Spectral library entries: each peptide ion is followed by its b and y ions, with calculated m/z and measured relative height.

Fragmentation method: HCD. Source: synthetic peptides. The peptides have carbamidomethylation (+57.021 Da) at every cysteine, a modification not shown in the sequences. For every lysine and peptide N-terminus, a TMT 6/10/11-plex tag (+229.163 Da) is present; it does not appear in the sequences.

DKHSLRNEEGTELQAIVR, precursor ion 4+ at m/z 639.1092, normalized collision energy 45
-----
[175.119] 100.0 y1
[274.187] 16.0 y2
[309.520] 4.0 b4^3
[345.197] 41.0 b1
[351.731] 6.0 b2^2
[387.271] 12.0 y3
[399.249] 2.0 b6^3
[420.261] 16.0 b3^2
[458.309] 26.0 y4
[463.777] 20.0 b4^2
[480.277] 7.0 b8^3
[520.319] 7.0 b5^2
[523.291] 4.0 b9^3
[542.298] 7.0 b10^3
[575.981] 6.0 b11^3
[586.367] 24.0 y5
[598.369] 2.0 b6^2
[618.995] 17.0 b12^3
[656.690] 3.0 b13^3
[699.451] 15.0 y6
[719.912] 3.0 b8^2
[784.433] 6.0 b9^2
[793.773] 2.0 b17^3
[812.944] 5.0 b10^2
[814.442] 3.0 y14^2
[828.494] 6.0 y7
[863.468] 6.0 b11^2
[927.989] 13.0 b12^2
[929.541] 3.0 y8
[986.563] 10.0 y9
[1115.605] 2.0 y10
[1358.691] 3.0 y12
-----

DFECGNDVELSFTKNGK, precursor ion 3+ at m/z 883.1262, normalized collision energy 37
-----
[345.197] 87.5 b1
[376.276] 37.5 y1
[433.297] 37.5 y2
[452.803] 18.8 y4^2
[492.266] 37.5 b2
[503.326] 18.8 y5^2
[547.340] 50.0 y3
[576.861] 25.0 y6^2
[620.377] 37.5 y7^2
[621.308] 81.2 b3
[676.919] 50.0 y8^2
[741.440] 25.0 y9^2
[781.339] 37.5 b4
[790.974] 56.2 y10^2
[838.360] 12.5 b5
[848.488] 18.8 y11^2
[904.598] 18.8 y4
[934.020] 12.5 y13^2
[952.403] 18.8 b6
[1005.646] 25.0 y5
[1014.035] 18.8 y14^2
[1051.019] 6.2 b14^2
[1067.430] 100.0 b7
[1108.041] 12.5 b15^2
[1152.091] 12.5 y16^2
[1166.499] 18.8 b8
[1239.746] 25.0 y7
[1295.541] 31.2 b9
[1352.830] 12.5 y8
[1408.625] 12.5 b10
-----

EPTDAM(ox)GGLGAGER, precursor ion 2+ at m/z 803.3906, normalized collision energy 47
-----
[175.119] 69.0 y1
[304.162] 6.0 y2
[359.213] 100.0 b1
[361.183] 9.0 y3
[432.220] 9.0 y4
[456.266] 7.0 b2
[489.242] 13.0 y5
[525.238] 2.0 y11^2
[557.313] 6.0 b3
[602.326] 5.0 y6
[659.347] 8.0 y7
[672.340] 36.0 b4
[716.369] 24.0 y8
[743.377] 12.0 b5
-----

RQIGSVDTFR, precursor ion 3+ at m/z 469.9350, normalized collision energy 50
-----
[175.119] 100.0 y1
[193.639] 24.0 b1^2
[212.121] 4.0 y3^2
[257.669] 11.0 b2^2
[314.211] 3.0 b3^2
[322.187] 18.0 y2
[342.721] 12.0 b4^2
[423.235] 67.0 y3
[435.772] 5.0 b6^2
[493.285] 31.0 b7^2
[514.330] 4.0 b2
[538.262] 25.0 y4
[637.330] 4.0 y5
[684.435] 6.0 b4
[724.362] 5.0 y6
[771.467] 6.0 b5
[781.384] 11.0 y7
[894.468] 3.0 y8
[985.563] 5.0 b7
-----

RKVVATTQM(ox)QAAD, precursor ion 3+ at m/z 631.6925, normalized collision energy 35
-----
[134.045] 12.0 y1
[205.082] 21.0 y2
[372.268] 2.0 b2^2
[386.271] 2.0 b1
[404.178] 3.0 y4
[471.337] 6.0 b4^2
[506.855] 6.0 b5^2
[557.379] 5.0 b6^2
[607.903] 27.0 b7^2
[671.932] 100.0 b8^2
[745.450] 61.0 b9^2
[809.479] 27.0 b10^2
[844.998] 8.0 b11^2
-----

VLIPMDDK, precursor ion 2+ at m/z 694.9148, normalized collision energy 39
-----
[329.239] 66.0 b1
[376.276] 49.0 y1
[417.715] 3.0 y5^2
[442.323] 100.0 b2
[491.303] 25.0 y2
[555.407] 48.0 b3
[606.330] 7.0 y3
[737.370] 3.0 y4
[834.423] 51.0 y5
[898.527] 2.0 b6
[947.507] 6.0 y6
[1013.554] 2.0 b7
[1060.591] 5.0 y7
-----